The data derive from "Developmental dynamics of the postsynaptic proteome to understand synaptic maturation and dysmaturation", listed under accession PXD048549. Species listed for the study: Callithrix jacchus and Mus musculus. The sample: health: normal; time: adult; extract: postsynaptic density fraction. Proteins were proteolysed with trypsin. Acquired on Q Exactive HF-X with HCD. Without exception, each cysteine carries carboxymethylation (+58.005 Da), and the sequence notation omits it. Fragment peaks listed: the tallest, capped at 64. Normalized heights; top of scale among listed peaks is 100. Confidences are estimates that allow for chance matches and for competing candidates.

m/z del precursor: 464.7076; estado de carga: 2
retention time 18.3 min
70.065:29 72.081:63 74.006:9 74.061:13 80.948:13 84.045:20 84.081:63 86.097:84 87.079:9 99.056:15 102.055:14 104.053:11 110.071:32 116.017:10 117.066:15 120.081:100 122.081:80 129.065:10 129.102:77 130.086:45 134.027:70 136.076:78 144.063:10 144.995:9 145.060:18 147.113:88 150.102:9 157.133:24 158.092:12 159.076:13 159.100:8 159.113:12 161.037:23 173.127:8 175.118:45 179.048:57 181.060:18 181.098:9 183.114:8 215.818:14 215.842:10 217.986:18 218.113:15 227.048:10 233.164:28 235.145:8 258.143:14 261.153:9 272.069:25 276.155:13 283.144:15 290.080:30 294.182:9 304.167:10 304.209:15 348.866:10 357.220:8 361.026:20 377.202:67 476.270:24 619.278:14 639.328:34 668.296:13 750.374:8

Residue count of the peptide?
Its length is 7 residues.

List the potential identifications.
CQYVTEK
Confidence: confident
Alternatives: nothing close

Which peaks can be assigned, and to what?
72.081 immonium V, 74.061 immonium T, 84.045 immonium E-H2O, 84.081 immonium K-NH3, 102.055 immonium E, 129.102 y1-H2O, 130.086 y1-NH3, 134.027 a1, 136.076 immonium Y, 147.113 y1, 258.143 y2-H2O, 272.069 b2-H2O, 276.155 y2, 290.080 b2, 377.202 y3, 476.270 y4, 639.328 y5